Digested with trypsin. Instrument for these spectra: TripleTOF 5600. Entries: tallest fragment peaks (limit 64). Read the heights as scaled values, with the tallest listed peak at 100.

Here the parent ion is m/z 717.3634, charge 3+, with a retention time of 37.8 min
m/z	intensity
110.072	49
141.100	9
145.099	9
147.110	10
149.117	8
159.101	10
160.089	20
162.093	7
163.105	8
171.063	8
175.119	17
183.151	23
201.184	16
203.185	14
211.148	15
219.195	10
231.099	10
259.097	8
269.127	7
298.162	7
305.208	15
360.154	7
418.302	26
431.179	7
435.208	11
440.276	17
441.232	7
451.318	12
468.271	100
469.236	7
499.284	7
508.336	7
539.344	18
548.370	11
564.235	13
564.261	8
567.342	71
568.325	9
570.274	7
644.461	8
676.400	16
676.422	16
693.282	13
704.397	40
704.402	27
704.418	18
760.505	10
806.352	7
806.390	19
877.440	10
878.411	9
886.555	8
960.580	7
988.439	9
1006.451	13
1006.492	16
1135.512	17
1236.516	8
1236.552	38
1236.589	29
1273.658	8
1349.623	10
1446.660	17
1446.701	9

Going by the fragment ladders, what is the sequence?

The neutral mass calculated from the precursor m/z 717.3634 and charge 3+ is 2149.068 Da.

y series read C-terminus first; origin at water plus a proton (19.018):
y1 175.119: +156.101 = R
y3 435.208: +260.089 = a gap (could be E + M, in either order)
y4 564.235: +129.027 = E
y5 693.282: +129.047 = E
y ion 1006.451: +313.169 = an unresolved gap
y ion 1135.512: +129.061 = E
y ion 1236.552: +101.040 = T
y ion 1349.623: +113.071 = L/I
y ion 1446.660: +97.037 = P
Step from the last y ion to MH+: 703.42 = an unresolved gap

Starting from a proton (1.007), the b series reads from the N-terminus:
b1 468.271: +467.264 = Y with the terminal +304.21
b2 567.342: +99.071 = V
b3 704.402: +137.060 = H
b ion 1273.658: +569.256 = an unresolved gap

From b 1273.658, y 1006.451 and the neutral mass: 129.03 = E
From b 1273.658, y 693.282 and the neutral mass: 184.14 = an unresolved gap

Combined: (+304.21)-YVHPLTEE[184.14]EE[260.089]R. These steps give only the mass of each gap. Read L as L or I.

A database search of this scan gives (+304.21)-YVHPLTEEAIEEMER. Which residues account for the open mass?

Gap 184.14 -> AI (184.121)
Gap 260.089 -> ME (260.083)
Peptide mass: 2149.067 Da (calculated).

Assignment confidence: almost certain, 99%
Interpreted peaks: 110.072: immonium H, 175.119: y1, 231.099: internal-TE, 431.179: internal-TEEA, 435.208: y3, 440.276: a1, 441.232: internal-PLTE, 468.271: b1, 499.284: b6-H2O^2, 539.344: a2, 564.235: y4, 567.342: b2, 570.274: internal-PLTEE, 676.400: a3, 693.282: y5, 704.402: b3, 988.439: y8-H2O, 1006.451: y8, 1135.512: y9, 1236.552: y10, 1273.658: b8, 1349.623: y11, 1446.660: y12